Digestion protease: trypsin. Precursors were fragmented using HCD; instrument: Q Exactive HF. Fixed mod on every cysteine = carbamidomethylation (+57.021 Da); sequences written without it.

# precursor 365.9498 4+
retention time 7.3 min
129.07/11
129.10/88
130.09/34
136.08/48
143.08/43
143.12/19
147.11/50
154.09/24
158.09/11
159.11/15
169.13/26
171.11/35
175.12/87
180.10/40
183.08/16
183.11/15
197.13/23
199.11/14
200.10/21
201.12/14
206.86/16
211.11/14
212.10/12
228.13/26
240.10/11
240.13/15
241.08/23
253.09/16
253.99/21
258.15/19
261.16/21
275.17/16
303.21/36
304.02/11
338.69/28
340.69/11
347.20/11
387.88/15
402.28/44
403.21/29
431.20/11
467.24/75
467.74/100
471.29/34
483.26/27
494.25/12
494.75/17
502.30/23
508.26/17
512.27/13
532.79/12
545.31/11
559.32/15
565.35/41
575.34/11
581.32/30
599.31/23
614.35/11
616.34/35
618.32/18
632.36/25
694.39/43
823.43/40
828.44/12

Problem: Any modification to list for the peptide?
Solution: None to report.

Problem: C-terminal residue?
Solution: Lysine (K)

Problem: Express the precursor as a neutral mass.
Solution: That works out to 1459.770 Da: (m/z − 1.00728) × 4.

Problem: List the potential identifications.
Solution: TPTPVHYRPHGAK - 99%

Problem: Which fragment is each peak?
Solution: y1-H2O (129.10), y1-NH3 (130.09), imm. Y (136.08), y1 (147.11), a2 (171.11), b2 (199.11), y2-NH3 (201.12), y3-NH3 (258.15), y3 (275.17), y12 4+ (340.69), y10 3+ (387.88), y8 2+ (483.26), y9 2+ (532.79), y10 2+ (581.32), y7 (828.44)